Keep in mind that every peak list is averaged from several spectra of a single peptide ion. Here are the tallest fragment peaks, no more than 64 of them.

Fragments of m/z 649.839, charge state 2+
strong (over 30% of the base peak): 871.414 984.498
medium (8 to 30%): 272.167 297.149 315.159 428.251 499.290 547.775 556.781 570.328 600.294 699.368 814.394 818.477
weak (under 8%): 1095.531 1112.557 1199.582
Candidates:
  VSQLGDEAAGVPR, high, 99%
Modifications: none; Chemical formula: C54H91N17O20; Theoretical neutral mass: 1297.6626 Da; Bond coverage: 10 of 12
Identified fragments:
871.414 → b9
984.498 → y10
570.328 → y6
699.368 → y7
814.394 → y8
428.251 → b4
297.149 → b3-H2O
499.290 → y5
547.775 → y11-H2O²⁺
600.294 → b6
315.159 → b3
556.781 → y11²⁺
272.167 → y2
1112.557 → y11
1199.582 → y12
1095.531 → y11-NH3

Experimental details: Derived from Zea mays. Precursor fragmentation: CID.